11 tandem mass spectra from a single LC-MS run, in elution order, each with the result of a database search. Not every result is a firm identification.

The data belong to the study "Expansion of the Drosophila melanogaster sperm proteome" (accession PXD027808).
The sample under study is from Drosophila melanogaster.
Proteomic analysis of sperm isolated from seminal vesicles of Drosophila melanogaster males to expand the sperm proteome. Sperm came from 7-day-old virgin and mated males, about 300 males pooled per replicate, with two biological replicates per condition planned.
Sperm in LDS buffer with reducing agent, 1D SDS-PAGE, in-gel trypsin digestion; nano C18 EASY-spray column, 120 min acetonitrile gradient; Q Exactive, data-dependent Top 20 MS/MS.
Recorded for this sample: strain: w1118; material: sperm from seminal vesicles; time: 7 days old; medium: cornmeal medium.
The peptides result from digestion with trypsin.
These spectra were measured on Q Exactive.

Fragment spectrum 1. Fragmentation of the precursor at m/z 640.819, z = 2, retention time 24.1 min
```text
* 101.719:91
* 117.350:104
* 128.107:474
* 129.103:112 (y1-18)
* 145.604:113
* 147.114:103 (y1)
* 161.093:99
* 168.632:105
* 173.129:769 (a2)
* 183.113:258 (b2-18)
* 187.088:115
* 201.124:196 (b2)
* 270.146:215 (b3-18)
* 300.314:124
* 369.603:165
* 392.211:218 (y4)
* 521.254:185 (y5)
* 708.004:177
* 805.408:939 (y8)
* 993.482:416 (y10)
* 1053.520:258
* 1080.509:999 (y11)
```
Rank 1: VTSSTGQVESSAK
Certainty: very strong
Precursor neutral mass: 1279.623 Da

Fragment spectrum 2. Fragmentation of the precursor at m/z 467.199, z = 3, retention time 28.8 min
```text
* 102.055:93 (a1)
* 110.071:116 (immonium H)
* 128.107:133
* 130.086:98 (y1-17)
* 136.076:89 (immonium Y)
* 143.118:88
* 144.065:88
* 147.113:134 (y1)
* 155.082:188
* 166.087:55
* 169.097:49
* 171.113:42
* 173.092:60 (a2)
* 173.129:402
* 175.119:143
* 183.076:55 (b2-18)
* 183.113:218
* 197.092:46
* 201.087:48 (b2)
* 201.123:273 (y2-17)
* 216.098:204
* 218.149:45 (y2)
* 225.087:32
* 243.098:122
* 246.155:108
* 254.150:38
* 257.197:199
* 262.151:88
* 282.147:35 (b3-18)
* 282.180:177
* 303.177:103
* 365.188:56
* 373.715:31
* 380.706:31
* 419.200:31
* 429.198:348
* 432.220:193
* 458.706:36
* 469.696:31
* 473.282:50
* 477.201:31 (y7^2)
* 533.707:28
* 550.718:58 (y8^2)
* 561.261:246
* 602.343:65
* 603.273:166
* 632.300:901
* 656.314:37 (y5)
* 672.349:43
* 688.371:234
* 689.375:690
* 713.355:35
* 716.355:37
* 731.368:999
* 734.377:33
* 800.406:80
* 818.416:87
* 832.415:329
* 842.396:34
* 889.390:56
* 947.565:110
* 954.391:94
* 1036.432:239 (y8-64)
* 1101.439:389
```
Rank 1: EAVM(+15.99)C(+57.02)HQM(+15.99)YAK
Certainty: strong
Precursor neutral mass: 1398.575 Da
Looks chimeric with: VTVAEEGAR (2+, m/z 466.25): 175.119 y1 | 246.155 y2 | 303.177 y3 | 432.220 y4 | 561.261 y5 | 632.300 y6 | 731.368 y7 | 832.415 y8

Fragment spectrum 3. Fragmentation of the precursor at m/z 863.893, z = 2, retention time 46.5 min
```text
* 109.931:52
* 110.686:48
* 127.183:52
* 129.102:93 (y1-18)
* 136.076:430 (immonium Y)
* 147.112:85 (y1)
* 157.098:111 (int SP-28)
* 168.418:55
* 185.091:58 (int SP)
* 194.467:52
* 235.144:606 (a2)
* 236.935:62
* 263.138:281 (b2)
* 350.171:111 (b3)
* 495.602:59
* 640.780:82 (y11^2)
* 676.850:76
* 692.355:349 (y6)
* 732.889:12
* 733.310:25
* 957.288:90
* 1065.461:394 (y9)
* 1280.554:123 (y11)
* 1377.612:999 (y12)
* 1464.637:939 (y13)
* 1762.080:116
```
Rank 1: YVSPSQDEEPVEGYK
Certainty: strong
Precursor neutral mass: 1725.771 Da

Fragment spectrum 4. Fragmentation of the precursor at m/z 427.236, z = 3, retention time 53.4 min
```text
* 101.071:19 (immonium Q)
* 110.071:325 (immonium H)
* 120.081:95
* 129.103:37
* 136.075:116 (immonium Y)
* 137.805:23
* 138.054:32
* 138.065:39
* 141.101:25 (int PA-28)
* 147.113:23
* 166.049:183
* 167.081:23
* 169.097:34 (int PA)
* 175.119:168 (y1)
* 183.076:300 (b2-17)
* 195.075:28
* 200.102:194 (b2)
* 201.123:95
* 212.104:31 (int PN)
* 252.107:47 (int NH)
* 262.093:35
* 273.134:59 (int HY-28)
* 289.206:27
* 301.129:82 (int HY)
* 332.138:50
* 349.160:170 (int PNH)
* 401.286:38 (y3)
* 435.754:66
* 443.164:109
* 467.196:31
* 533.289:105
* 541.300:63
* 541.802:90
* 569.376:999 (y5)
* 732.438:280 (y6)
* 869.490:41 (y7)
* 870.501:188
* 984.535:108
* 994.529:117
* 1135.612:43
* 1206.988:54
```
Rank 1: AQPNHYPALLR
Certainty: very strong
Precursor neutral mass: 1278.686 Da

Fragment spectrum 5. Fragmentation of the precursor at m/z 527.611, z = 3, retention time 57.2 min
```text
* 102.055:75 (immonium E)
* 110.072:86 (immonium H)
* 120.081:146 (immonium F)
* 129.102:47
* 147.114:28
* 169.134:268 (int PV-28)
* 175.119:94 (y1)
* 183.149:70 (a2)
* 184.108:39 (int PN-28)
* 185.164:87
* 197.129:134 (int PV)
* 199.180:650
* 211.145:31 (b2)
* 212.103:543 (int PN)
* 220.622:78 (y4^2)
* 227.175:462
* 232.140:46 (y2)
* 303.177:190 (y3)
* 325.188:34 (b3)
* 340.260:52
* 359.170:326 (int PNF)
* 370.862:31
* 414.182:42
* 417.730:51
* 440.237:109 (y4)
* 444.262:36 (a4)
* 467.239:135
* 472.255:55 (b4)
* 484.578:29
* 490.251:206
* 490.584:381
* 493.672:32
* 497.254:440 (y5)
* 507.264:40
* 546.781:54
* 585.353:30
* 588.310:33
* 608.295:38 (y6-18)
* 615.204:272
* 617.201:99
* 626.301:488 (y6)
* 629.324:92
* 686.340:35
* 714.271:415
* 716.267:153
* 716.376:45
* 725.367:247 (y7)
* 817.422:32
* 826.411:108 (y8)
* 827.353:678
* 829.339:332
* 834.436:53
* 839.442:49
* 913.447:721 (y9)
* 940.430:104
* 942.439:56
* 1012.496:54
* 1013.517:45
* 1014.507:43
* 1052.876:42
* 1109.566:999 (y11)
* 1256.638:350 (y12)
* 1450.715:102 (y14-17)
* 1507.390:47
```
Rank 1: IPNFPVSTVEGHAGR
Certainty: very strong
Precursor neutral mass: 1579.811 Da

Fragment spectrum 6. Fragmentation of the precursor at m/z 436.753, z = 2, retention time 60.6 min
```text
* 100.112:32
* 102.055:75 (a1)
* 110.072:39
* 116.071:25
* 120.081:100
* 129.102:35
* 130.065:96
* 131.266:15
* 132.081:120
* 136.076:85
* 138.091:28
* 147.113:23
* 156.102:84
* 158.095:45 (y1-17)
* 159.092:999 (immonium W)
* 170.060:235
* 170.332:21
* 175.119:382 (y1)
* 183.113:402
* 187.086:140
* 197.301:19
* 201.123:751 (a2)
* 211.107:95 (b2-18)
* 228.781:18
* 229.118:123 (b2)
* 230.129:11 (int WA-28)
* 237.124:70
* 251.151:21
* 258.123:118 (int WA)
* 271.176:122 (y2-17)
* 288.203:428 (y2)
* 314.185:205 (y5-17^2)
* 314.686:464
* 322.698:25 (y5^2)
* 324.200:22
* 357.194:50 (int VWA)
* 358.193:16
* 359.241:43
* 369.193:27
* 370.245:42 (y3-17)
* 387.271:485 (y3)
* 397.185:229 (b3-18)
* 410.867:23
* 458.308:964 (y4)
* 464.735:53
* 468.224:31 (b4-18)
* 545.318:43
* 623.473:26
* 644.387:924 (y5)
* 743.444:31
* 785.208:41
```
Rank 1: EVWAVIR
Certainty: very strong
Precursor neutral mass: 871.491 Da

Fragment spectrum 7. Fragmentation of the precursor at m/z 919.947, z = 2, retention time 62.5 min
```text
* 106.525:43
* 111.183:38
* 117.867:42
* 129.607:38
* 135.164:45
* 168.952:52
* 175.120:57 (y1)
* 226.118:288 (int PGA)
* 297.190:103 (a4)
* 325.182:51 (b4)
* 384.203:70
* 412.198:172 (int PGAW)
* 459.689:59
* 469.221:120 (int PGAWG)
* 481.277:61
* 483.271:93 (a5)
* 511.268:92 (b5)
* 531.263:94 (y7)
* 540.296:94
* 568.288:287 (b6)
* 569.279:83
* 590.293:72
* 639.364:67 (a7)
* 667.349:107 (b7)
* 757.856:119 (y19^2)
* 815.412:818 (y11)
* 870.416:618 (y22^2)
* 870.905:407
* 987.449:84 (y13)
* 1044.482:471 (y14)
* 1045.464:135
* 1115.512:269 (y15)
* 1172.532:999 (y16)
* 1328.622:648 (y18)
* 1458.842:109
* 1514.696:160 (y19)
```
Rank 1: VPGAWGVGAGGDGGGIGGGGGAR
Certainty: very strong
Precursor neutral mass: 1837.879 Da

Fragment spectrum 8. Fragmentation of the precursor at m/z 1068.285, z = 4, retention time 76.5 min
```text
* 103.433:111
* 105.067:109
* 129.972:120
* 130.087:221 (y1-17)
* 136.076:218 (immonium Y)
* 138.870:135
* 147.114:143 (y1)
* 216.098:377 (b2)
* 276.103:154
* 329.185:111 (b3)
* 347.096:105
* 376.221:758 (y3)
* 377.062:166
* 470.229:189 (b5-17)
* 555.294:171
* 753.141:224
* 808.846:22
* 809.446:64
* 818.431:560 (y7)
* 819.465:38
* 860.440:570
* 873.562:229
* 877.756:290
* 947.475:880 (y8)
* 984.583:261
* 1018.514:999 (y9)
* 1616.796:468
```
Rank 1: SQLGTQTLESQSPSEVLLHIQGPSTYQDNLAESNIQTQK
Certainty: weak
Precursor neutral mass: 4269.111 Da

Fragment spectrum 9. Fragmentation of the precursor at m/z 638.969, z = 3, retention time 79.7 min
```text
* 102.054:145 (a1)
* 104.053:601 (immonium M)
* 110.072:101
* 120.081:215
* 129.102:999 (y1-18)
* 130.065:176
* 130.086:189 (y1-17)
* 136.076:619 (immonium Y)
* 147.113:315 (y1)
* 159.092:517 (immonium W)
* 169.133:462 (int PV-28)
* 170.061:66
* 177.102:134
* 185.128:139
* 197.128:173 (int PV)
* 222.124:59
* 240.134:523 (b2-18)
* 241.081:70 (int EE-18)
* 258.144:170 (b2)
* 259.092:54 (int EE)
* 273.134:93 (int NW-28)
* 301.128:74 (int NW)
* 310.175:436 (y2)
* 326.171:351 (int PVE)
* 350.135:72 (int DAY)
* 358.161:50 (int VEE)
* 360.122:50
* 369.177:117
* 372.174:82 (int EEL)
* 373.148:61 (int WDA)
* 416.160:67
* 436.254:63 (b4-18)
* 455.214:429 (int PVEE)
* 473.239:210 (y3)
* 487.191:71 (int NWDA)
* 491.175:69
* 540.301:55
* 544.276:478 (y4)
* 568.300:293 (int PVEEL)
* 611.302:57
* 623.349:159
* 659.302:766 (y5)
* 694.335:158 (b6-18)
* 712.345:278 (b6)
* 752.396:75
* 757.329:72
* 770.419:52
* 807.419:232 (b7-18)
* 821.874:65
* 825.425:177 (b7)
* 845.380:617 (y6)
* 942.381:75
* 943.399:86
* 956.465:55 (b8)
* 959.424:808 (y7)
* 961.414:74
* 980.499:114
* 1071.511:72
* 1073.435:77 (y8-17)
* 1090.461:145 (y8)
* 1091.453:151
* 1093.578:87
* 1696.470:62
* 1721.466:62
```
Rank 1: EKPVEELMNWDAYYK
Certainty: very strong
Precursor neutral mass: 1913.885 Da
Looks chimeric with: LALDLEIATYR (2+, m/z 639.36): 185.128 b2 | 623.349 y5 | 752.396 y6 | 980.499 y8 | 1093.578 y9

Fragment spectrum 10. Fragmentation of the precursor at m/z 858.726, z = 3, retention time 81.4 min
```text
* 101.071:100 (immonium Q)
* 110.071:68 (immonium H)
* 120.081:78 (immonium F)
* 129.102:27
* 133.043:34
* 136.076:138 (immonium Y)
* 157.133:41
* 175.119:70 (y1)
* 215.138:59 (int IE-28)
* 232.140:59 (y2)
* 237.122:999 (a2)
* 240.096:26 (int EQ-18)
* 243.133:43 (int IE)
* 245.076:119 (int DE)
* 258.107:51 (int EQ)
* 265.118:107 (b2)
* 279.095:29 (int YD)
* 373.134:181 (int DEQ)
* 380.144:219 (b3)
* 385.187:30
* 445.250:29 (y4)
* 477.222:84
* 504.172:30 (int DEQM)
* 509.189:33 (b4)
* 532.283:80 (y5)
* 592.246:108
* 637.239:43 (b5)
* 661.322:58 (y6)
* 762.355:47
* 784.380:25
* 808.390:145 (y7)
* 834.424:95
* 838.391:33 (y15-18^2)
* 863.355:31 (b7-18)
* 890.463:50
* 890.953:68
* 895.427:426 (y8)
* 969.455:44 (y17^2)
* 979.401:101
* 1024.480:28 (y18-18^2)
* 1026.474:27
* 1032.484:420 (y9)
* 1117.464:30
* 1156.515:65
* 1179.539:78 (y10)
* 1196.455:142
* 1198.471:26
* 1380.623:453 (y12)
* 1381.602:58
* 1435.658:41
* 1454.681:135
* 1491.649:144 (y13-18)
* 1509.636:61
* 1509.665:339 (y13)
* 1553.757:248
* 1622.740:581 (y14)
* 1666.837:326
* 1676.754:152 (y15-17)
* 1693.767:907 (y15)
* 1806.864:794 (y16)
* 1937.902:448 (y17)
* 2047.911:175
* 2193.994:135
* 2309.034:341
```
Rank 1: TYDEQMLAIESNFHSFESNVGR
Certainty: very strong
Precursor neutral mass: 2573.156 Da

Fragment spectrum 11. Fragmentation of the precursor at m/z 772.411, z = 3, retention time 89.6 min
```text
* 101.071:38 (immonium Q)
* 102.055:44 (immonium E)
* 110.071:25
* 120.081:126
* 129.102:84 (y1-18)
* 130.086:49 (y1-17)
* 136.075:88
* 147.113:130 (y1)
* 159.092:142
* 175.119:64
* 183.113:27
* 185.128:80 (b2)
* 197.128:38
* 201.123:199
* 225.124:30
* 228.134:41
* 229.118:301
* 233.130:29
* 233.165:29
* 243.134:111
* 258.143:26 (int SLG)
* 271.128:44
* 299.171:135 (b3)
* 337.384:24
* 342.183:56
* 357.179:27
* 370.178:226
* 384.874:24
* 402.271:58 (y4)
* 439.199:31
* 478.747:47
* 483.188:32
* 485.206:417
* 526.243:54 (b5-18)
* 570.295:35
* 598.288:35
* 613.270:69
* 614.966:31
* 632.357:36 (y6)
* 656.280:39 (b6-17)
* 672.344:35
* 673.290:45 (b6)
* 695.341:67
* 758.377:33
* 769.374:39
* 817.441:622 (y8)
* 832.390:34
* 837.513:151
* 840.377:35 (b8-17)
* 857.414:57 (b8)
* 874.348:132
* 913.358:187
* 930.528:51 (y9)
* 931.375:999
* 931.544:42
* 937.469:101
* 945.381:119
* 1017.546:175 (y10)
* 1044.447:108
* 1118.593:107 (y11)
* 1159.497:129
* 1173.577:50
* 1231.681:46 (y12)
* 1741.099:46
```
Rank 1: LANMNEIAVQLTSLGQTEAALK
Certainty: very strong
Precursor neutral mass: 2314.211 Da